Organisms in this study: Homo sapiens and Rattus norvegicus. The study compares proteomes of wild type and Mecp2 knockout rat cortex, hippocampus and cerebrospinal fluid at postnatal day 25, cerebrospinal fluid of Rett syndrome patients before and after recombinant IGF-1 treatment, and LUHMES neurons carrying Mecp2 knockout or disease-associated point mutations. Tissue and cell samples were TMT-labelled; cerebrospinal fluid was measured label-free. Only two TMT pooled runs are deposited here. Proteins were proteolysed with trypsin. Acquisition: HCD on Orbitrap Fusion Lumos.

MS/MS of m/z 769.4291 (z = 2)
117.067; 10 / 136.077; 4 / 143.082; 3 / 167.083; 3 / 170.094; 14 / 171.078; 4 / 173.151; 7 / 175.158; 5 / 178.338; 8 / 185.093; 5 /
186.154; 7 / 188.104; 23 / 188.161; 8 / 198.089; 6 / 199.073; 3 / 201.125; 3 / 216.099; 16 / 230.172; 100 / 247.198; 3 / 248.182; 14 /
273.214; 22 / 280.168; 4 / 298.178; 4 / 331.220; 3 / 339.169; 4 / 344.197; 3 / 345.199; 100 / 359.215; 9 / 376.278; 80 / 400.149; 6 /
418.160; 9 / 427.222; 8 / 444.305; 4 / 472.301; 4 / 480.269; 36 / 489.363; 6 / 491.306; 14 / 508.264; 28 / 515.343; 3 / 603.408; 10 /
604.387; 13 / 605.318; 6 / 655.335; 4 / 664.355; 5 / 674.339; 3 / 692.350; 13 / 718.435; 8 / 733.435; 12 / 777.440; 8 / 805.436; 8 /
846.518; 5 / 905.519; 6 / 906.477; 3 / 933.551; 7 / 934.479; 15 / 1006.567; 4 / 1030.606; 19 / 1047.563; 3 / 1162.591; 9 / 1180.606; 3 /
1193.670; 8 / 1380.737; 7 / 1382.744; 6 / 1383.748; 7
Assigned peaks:
  230.172 cleaved tag
  345.199 b1
  376.278 y1
  480.269 a2
  508.264 b2
  1030.606 y7
  934.479 b6
  491.306 y2
  604.387 y3
  692.350 b4
  733.435 y4
  1162.591 b8
  427.222 internal-PSLE
  777.440 a5
  1193.670 y8
  805.436 b5
  933.551 y6
  605.318 b3
  185.093 internal-PS
  664.355 a4
  846.518 y5
  298.178 internal-PSL
  136.077 immonium Y
  280.168 internal-PSL-H2O
  655.335 internal-PSLELD
  674.339 b4-H2O
  201.125 internal-SL
  906.477 a6
  1047.563 b7
  167.083 internal-PS-H2O
Peptide candidates:
1) (+229.16)-N(+0.98)YPSLELDK(+229.16), 0.99
PTMs: a TMT 6/10/11-plex tag on the N-terminus, deamidation on N1 and a TMT 6/10/11-plex tag on K9 | Molecular formula: C64[13C]8H114N12[15N]2O22 | Monoisotopic mass: 1536.8441 Da | Explained intensity: 68% | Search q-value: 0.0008 | Observed mass: 1536.844 Da | Residues the ladder does not order: none